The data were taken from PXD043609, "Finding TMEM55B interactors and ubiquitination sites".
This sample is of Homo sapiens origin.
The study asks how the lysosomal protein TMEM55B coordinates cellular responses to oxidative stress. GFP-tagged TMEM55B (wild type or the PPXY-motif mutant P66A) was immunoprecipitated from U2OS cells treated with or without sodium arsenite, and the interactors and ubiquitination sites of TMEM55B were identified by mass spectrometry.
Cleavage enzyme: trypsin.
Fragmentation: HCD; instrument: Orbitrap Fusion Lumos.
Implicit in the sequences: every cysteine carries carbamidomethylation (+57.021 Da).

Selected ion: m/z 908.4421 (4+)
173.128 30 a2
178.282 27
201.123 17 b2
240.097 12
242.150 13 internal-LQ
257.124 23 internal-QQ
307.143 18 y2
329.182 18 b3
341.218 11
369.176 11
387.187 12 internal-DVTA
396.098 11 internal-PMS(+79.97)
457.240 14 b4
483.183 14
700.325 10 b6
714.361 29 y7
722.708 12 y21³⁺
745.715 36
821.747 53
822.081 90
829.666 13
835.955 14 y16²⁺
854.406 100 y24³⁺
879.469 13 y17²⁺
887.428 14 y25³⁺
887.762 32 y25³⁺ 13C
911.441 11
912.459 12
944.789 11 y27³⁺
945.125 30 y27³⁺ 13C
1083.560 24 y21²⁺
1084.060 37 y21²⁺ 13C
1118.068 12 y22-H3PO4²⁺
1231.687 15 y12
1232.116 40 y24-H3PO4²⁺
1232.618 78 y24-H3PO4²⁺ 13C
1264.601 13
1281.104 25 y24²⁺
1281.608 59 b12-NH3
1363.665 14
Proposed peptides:
#1 SLQQQDVTAVPMS(+79.97)PSSHSPEGRPPPLLPGGPVCK (highly likely)
Elemental formula: C153H249N44O52PS2
Precursor error: +0.6 ppm
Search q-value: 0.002
From protein: Polyamine deacetylase HDAC10 (HDAC10, Q969S8)
Species: Homo sapiens
Neutral mass: 3629.739 Da
Stretches of unproven order: S1-L2, Q5-D6, T8-A9, P11-S13, P14-H17, P19-R22, P23-L27, P28-V32, C33-K34